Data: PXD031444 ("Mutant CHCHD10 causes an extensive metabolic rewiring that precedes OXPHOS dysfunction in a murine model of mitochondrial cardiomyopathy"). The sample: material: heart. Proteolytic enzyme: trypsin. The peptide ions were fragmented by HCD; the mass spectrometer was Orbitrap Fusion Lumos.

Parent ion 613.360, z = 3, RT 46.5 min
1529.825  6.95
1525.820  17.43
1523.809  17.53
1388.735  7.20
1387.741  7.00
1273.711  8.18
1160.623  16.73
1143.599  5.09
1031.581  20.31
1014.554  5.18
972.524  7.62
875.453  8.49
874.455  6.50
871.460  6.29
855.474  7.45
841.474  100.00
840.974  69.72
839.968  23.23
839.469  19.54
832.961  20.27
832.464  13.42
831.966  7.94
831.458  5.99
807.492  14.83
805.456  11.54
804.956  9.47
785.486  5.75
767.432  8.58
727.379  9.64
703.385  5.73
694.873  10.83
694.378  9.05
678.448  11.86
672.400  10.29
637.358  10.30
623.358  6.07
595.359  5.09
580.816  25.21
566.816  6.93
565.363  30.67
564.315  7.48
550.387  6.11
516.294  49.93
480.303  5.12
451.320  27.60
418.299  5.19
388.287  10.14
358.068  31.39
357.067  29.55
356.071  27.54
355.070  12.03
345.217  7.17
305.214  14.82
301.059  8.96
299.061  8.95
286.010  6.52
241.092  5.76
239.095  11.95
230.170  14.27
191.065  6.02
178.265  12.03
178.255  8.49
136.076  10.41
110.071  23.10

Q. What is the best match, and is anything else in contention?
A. (tmtpro)-IRDLNDEINK(tmtpro) [near certain, 99%]

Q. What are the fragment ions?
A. cleaved tag at 305.214, b3²⁺ at 345.217, b1 at 418.299, y1 at 451.320, b6²⁺ at 516.294, y2 at 565.363, y7-NH3²⁺ at 566.816, b7²⁺ at 580.816, b8²⁺ at 637.358, b3-NH3 at 672.400, y3 at 678.448, b9²⁺ at 694.378, b4-NH3 at 785.486, y4 at 807.492, b6-NH3 at 1014.554, b6 at 1031.581, b7-NH3 at 1143.599, b7 at 1160.623, b8 at 1273.711, b9 at 1387.741, b9 13C at 1388.735

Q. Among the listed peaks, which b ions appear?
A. b1, b3, b6, b7, b8 and b9.

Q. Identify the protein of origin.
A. Pre-mRNA-splicing factor ISY1 homolog (Isy1, Q69ZQ2), residues 70 to 79; number of other genes with the same peptide: 1.

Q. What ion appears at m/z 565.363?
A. The annotation at m/z 565.363 is y2, which stands for the last 2 residues (NK), charge 1+.